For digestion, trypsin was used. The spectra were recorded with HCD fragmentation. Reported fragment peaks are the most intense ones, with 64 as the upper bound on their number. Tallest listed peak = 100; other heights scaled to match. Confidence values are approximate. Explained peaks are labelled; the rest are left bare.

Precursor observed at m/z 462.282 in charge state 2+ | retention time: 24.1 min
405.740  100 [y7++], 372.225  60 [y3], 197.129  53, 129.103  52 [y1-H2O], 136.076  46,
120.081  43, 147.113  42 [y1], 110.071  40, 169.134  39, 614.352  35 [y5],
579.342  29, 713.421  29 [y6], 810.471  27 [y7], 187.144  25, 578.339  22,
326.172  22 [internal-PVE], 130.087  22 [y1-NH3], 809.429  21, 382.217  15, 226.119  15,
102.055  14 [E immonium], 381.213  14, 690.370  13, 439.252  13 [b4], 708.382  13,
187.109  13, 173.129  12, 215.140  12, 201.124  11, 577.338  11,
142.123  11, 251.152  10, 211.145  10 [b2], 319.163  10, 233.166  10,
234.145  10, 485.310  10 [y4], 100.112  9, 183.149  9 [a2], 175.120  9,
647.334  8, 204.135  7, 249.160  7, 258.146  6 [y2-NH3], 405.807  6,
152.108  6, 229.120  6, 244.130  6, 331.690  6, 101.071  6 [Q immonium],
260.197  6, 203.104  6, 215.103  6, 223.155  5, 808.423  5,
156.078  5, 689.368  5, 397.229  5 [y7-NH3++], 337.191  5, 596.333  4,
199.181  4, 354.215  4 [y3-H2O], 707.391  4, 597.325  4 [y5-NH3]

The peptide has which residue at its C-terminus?
Lysine (K)

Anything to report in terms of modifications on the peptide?
No modification to report.

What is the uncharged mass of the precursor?
The calculation (m/z − 1.00728) × 2 returns 922.549 Da.

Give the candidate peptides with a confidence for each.
* IPVEIPQK (high)

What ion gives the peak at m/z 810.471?
m/z 810.471 is assigned as y7, that is, the last 7 residues (PVEIPQK), charge 1+.

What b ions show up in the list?
b2 and b4.